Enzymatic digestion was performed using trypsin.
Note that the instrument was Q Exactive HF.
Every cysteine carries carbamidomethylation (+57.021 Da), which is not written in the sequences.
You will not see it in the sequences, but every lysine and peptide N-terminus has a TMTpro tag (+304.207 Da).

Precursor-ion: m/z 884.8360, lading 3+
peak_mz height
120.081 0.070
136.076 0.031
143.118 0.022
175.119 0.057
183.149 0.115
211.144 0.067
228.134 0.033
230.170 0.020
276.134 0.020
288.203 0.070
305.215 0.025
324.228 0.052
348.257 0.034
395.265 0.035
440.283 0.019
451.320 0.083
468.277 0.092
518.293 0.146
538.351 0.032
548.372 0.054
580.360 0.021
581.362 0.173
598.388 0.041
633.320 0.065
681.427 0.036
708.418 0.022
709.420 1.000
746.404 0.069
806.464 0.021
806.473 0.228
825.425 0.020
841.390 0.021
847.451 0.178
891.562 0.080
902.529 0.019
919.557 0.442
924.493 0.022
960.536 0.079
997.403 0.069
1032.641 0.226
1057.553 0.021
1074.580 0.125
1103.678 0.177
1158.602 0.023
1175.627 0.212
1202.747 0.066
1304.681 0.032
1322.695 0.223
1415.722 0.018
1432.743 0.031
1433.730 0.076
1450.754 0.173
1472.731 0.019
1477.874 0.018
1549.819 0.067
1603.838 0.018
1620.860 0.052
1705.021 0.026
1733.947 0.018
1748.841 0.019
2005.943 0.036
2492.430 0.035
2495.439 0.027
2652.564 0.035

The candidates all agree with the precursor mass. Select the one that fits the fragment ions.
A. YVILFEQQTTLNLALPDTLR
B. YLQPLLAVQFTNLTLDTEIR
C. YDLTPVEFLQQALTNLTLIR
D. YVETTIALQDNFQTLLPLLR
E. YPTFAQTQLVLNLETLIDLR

The answer is B, YLQPLLAVQFTNLTLDTEIR.

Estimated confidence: confident, 99%
Assigned peaks:
m/z 120.081: imm(F)
m/z 136.076: imm(Y)
m/z 175.119: y1
m/z 183.149: internal-PL-CO
m/z 211.144: internal-PL
m/z 228.134: internal-VQ
m/z 276.134: internal-QF
m/z 288.203: y2
m/z 305.215: whole tag
m/z 324.228: internal-PLL
m/z 395.265: internal-PLLA
m/z 440.283: a1
m/z 468.277: b1
m/z 518.293: y4
m/z 581.362: b2
m/z 633.320: y5
m/z 681.427: a3
m/z 709.420: b3
m/z 746.404: y6
m/z 806.473: b4
m/z 847.451: y7
m/z 891.562: a5
m/z 902.529: b5-NH3
m/z 919.557: b5
m/z 960.536: y8
m/z 1032.641: b6
m/z 1057.553: y9-NH3
m/z 1074.580: y9
m/z 1103.678: b7
m/z 1158.602: y10-NH3
m/z 1175.627: y10
m/z 1202.747: b8
m/z 1304.681: y11-H2O
m/z 1322.695: y11
m/z 1432.743: y12-H2O
m/z 1433.730: y12-NH3
m/z 1450.754: y12
m/z 1477.874: b10
m/z 1549.819: y13
m/z 1603.838: y14-NH3
m/z 1620.860: y14
m/z 1733.947: y15